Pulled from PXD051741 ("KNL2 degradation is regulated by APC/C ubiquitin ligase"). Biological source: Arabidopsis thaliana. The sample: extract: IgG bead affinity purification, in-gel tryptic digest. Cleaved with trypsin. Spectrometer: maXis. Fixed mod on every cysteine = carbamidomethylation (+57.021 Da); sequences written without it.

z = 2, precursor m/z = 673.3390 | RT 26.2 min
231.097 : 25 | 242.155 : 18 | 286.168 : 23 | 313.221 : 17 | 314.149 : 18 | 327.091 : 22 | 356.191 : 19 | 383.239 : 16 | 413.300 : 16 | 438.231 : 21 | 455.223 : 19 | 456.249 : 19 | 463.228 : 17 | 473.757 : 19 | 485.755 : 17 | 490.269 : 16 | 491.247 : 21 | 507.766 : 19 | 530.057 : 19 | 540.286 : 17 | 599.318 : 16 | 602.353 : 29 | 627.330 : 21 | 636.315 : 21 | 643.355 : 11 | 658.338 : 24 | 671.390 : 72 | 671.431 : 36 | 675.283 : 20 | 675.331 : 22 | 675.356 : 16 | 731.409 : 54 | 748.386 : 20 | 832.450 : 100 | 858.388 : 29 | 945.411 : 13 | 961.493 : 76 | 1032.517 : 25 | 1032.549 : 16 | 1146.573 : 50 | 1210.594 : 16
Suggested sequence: AQNAETESNLLR
Posterior probability: 99%
Calculated mass: 1344.6634 Da; Mass error: +0.1 ppm; Explained intensity: 35%; Bond coverage: 6 of 11; Order taken from the database: A1-Q2, S8-R12
Peak annotations: 602.353 = y5, 731.409 = y6, 832.450 = y7, 961.493 = y8, 1032.517 = y9, 1146.573 = y10, 314.149 = b3, 507.766 = y9-H2O++